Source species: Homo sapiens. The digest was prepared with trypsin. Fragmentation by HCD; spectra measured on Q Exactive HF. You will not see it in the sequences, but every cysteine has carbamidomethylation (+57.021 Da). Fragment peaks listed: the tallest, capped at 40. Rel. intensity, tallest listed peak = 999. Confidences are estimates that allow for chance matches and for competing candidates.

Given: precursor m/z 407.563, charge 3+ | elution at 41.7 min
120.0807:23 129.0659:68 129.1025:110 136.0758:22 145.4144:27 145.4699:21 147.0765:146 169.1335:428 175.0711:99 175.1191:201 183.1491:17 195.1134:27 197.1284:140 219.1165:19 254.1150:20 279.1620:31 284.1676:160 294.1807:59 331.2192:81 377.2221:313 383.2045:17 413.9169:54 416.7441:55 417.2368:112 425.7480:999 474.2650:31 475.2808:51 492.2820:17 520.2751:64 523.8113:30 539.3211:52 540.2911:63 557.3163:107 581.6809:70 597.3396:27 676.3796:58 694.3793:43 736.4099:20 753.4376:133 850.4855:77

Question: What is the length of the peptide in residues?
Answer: 11 residues long.

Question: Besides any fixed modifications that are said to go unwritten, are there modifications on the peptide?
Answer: Nope.

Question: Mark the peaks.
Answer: 175.1191 y1 | 331.2192 y2 | 557.3163 y4 | 279.1620 y4++ | 753.4376 y6 | 377.2221 y6++ | 850.4855 y7 | 425.7480 y7++ | 475.2808 y8++ | 523.8113 y9++ | 175.0711 b2 | 540.2911 y4-NH3 | 736.4099 y6-NH3 | 416.7441 y7-H2O++ | 417.2368 y7-NH3++ | 254.1150 b3-H2O | 147.0765 a2 | 169.1335 internal PV-CO | 195.1134 internal PP | 197.1284 internal PV | 294.1807 internal PVP | 383.2045 internal PER | 520.2751 internal PPVPE | 676.3796 internal PPVPER

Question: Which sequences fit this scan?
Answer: SSPVPPVPERR (very high)

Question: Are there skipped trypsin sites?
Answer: 1; cleavage was missed after R10.

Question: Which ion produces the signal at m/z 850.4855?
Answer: m/z 850.4855 = y7; the last 7 residues (PPVPERR), charge 1+.

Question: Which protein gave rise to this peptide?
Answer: Protein FAM83H (FAM83H, Q6ZRV2), residues 924 to 934.

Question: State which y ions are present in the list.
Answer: y1, y2, y4, y6, y7, y8 and y9.